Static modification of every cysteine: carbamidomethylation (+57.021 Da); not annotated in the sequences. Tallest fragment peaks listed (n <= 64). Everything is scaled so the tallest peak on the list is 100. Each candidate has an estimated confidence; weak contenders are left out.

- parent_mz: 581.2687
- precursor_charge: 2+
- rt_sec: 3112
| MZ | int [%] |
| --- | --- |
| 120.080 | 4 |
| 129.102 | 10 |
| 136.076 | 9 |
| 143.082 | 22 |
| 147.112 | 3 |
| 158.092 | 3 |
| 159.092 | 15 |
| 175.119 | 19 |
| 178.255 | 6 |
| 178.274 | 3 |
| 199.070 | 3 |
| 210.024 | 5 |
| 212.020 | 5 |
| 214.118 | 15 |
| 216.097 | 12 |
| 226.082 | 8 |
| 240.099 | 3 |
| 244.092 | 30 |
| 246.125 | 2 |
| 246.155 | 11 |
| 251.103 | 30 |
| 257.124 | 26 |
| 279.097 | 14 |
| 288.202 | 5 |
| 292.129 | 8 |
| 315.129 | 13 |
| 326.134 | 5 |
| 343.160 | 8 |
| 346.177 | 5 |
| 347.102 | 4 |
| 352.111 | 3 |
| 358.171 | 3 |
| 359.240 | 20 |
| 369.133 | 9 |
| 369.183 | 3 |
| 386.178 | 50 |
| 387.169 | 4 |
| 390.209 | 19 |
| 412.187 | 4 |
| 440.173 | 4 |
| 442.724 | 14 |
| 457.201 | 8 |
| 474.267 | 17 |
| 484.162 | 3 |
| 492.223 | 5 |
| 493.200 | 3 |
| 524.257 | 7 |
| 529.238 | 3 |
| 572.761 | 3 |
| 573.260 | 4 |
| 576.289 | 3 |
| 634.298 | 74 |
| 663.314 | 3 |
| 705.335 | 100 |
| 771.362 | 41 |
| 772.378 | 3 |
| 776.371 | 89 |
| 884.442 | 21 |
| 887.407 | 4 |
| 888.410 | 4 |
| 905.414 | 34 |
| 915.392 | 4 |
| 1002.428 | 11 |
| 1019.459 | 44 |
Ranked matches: {"[+43.0058]-VNEAACDIAR": 0.80}
Observed mass: 1160.523 Da
Matched peaks:
- y6, 705.34
- y7, 776.37
- y5, 634.30
- y9, 1019.46
- y8, 905.41
- NE internal, 244.09
- b2, 257.12
- b1, 143.08
- y3, 359.24
- y1, 175.12
- y4, 474.27
- NEA internal, 315.13
- NE-CO internal, 216.10
- y9-NH3, 1002.43
- y2, 246.16
- NE-H2O internal, 226.08
- b4, 457.20
- y8-H2O 13C, 888.41
- y8-H2O, 887.41
- ACD internal, 347.10
- b4-NH3, 440.17
- parent-NH3^2+ 13C, 573.26
- y1-NH3, 158.09
- b2-NH3, 240.10
- a3, 358.17
- parent-NH3^2+, 572.76

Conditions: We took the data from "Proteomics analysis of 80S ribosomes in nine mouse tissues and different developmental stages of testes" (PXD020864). Sample species: Mus musculus. Conditions of this sample: material: liver; time: adult; extract: 80S ribosome (monosome) proteins. Proteolysis: trypsin. Note that the data were acquired on Orbitrap Fusion Lumos with HCD fragmentation.